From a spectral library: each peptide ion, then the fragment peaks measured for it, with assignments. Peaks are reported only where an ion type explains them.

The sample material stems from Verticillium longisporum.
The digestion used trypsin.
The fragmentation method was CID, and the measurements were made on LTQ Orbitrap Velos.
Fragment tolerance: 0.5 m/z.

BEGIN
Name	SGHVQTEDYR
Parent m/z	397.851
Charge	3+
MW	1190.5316
| mz | RelativeIntensity | annotation |
| --- | --- | --- |
| 305.86 | 132 | b6++ |
| 338.21 | 860 | y2 |
| 342.27 | 169 | y5++ |
| 361.33 | 874 | b7-H2O++ |
| 370.28 | 421 | b7++ |
| 418.94 | 858 | b8-H2O++ |
| 427.82 | 422 | b8++ |
| 453.35 | 1000 | y3 |
| 454.36 | 177 | y3 13C |
| 582.33 | 222 | y4 |
| 610.40 | 56 | b6 |
| 683.36 | 142 | y5 |
END
Confidence: secure